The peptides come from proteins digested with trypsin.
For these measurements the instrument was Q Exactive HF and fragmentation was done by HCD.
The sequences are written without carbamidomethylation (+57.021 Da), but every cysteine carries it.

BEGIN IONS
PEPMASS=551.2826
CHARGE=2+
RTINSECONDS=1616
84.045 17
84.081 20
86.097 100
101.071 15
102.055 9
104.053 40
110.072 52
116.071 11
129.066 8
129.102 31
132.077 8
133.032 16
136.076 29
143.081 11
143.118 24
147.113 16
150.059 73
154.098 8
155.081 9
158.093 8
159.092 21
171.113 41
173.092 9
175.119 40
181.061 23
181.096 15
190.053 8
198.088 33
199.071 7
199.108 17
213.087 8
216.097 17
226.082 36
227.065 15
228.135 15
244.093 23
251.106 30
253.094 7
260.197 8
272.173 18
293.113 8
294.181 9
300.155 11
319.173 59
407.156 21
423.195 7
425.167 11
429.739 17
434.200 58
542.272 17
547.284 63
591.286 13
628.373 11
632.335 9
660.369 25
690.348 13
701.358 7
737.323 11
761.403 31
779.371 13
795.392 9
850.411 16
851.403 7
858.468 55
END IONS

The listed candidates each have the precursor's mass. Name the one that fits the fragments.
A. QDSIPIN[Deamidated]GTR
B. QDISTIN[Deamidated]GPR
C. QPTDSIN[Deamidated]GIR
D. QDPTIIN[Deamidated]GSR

Result: D, QDPTIIN[Deamidated]GSR. Ion types: b and y; matched: 4 for A, 5 for B, 2 for C and 8 for D.

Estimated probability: 0.99
Peak identities: 84.05 [immonium Q-NH3], 86.10 [immonium L/I], 101.07 [a1], 158.09 [y1-NH3], 171.11 [internal PT-CO], 175.12 [y1], 181.10 [internal PT-H2O], 199.11 [internal PT], 213.09 [internal DP], 216.10 [a2], 226.08 [b2-H2O], 227.07 [b2-NH3], 244.09 [b2], 319.17 [y3], 425.17 [b4-NH3], 429.74 [y8²⁺], 434.20 [y4], 542.27 [p-H2O²⁺], 547.28 [y5], 660.37 [y6], 858.47 [y8]